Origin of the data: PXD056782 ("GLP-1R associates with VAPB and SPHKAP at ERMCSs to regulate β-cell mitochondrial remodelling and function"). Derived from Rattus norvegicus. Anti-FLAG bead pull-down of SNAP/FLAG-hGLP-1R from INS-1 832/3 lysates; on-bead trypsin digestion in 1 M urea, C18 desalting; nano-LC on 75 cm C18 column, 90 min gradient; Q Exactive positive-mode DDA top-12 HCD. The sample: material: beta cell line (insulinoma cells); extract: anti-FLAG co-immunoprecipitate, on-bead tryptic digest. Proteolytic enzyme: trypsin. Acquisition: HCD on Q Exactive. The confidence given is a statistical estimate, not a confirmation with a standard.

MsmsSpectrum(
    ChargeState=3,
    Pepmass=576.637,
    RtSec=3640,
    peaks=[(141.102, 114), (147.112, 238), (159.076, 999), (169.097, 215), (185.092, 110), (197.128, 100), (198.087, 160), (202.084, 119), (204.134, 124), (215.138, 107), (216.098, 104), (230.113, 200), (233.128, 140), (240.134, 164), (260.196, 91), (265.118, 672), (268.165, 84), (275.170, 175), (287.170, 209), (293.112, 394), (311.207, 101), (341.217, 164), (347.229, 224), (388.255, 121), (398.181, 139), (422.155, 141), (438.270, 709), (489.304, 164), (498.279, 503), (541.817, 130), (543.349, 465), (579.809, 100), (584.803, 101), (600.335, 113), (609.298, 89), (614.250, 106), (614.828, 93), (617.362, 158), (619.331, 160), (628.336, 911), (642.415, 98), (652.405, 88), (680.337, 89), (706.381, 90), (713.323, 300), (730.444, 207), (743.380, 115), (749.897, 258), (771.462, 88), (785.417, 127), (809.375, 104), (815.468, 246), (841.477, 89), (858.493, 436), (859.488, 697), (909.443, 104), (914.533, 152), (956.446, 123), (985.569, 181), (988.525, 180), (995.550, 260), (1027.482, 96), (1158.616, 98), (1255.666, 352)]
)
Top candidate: SAASGVPYHSEVPVSLK [firm, 99%]
Explained intensity: 48%
Bonds covered: 13 of 16
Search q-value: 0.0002
From protein: Spectrin beta chain (Sptbn1, A6JQC5)
Location: 2241-2257
Neutral mass: 1726.889 Da
Annotation: 147.112 -> y1; 159.076 -> b2; 197.128 -> int(VP); 198.087 -> int(ASG-H2O); 215.138 -> y4-NH3^2; 216.098 -> int(ASG); 230.113 -> b3; 260.196 -> y2; 347.229 -> y3; 398.181 -> int(PYH); 498.279 -> y9^2; 543.349 -> y5; 579.809 -> y10^2; 619.331 -> y11-H2O^2; 628.336 -> y11^2; 642.415 -> y6; 706.381 -> y13^2; 713.323 -> int(PYHSEV); 749.897 -> y14^2; 771.462 -> y7; 785.417 -> y15^2; 858.493 -> y8; 995.550 -> y9; 1158.616 -> y10; 1255.666 -> y11
Likely co-fragmented peptide: YEELQTLAGK (2+), giving 204.134 -> y2; 275.170 -> y3; 293.112 -> b2; 388.255 -> y4; 422.155 -> b3; 489.304 -> y5; 617.362 -> y6; 730.444 -> y7; 859.488 -> y8; 988.525 -> y9